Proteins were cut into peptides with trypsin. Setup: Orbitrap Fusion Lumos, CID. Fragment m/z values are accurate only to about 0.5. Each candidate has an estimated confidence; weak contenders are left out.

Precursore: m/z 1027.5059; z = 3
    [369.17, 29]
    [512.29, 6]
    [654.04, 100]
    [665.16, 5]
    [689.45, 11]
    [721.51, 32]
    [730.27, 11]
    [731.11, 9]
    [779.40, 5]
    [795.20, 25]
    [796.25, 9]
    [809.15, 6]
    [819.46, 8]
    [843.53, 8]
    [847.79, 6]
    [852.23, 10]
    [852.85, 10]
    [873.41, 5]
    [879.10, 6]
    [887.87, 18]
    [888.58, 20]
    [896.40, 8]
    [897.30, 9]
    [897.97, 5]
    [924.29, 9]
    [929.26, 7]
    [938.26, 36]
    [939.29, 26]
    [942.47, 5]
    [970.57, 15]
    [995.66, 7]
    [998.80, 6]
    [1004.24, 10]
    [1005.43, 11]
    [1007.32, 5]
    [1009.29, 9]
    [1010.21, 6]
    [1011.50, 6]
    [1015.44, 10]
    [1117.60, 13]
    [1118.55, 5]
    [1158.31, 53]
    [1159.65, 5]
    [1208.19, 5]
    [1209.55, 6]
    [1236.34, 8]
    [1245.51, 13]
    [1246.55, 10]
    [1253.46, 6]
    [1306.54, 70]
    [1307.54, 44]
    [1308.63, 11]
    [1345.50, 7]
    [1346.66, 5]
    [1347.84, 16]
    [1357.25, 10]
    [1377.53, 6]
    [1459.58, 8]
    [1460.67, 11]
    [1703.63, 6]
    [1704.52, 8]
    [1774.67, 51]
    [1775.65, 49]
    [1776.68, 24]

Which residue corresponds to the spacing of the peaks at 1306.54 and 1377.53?
The peaks are 70.99 apart, matching alanine (A) with residue mass 71.04.

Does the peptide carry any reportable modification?
Yes. Present: a TMT 6/10/11-plex tag on the N-terminus.

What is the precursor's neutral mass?
3079.496 Da, which is the difference m/z − 1.00728 multiplied by 3.

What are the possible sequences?
1) [TMT6plex]-TLENWMLQTLDEAPPTSEPEAEPPR (very high, 99%)

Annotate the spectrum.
{"y3": 369.17, "y12^2": 654.04, "y13^2": 689.45, "b10^2": 730.27, "y7": 795.20, "y7+i": 796.25, "b12-H2O^2": 843.53, "b12^2": 852.85, "b5": 873.41, "b13-H2O^2": 879.10, "b13^2": 887.87, "y8": 924.29, "b6": 1004.24, "y9": 1011.50, "b7": 1117.60, "b7+i": 1118.55, "y11": 1209.55, "b8": 1245.51, "b8+i": 1246.55, "y12": 1306.54, "y12+i": 1307.54, "b22-H2O^2": 1347.84, "y13": 1377.53, "b10": 1459.58, "b12": 1703.63, "b12+i": 1704.52, "b13": 1774.67, "b13+i": 1775.65}

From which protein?
Thioredoxin domain-containing protein 5 (A0A8D1RMH6), residues 177 to 201 (shared; other genes: 13).

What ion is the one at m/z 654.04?
The peak at m/z 654.04 is assigned to y12^2, which represents the last 12 residues (PPTSEPEAEPPR), charge 2+.

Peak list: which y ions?
y3, y7, y8, y9, y11, y12 and y13.

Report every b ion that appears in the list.
b5, b6, b7, b8, b10, b12 and b13.